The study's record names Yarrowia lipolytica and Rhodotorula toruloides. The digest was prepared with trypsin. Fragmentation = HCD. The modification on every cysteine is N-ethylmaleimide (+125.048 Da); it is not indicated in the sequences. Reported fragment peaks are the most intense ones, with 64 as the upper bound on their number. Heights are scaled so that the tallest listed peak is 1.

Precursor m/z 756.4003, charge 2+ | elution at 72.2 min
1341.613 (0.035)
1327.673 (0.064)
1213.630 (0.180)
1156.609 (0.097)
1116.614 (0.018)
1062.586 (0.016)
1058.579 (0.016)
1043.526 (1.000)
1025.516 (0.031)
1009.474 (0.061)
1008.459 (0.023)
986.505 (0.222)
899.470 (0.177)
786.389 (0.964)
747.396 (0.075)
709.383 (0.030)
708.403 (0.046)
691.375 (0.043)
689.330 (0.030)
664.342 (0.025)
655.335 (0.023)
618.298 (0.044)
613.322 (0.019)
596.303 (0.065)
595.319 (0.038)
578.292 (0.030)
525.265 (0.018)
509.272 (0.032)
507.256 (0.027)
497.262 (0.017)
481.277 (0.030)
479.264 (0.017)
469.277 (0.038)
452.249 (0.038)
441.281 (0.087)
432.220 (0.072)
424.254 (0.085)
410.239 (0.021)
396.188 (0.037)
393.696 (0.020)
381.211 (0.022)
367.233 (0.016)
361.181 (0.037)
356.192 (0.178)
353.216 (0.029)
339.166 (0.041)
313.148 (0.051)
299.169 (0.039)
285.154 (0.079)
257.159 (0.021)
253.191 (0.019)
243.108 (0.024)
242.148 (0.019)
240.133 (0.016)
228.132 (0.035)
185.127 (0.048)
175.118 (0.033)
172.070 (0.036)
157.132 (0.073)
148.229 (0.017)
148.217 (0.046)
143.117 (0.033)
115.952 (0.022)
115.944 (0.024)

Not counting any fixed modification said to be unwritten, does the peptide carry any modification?
Negative.

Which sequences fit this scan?
ALNGLGSLPAWAGER
Reliability: high, 99%

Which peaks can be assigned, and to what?
a(2) at 157.132, int NG at 172.070, y(1) at 175.118, b(2) at 185.127, int LN at 228.132, int LNG at 285.154, b(3) at 299.169, b(4)-NH3 at 339.166, b(4) at 356.192, y(3) at 361.181, y(7)++ at 393.696, y(4) at 432.220, a(5) at 441.281, b(5)-NH3 at 452.249, b(5) at 469.277, b(6)-NH3 at 509.272, b(7)-H2O at 595.319, b(7)-NH3 at 596.303, b(7) at 613.322, y(5) at 618.298, y(13)-H2O++ at 655.335, y(13)++ at 664.342, y(6) at 689.330, b(8)-H2O at 708.403, b(8)-NH3 at 709.383, precursor-H2O++ at 747.396, y(7) at 786.389, y(8) at 899.470, y(9) at 986.505, y(10)-H2O at 1025.516, y(10) at 1043.526, b(11)-H2O at 1062.586, y(11) at 1156.609, y(12) at 1213.630, y(13) at 1327.673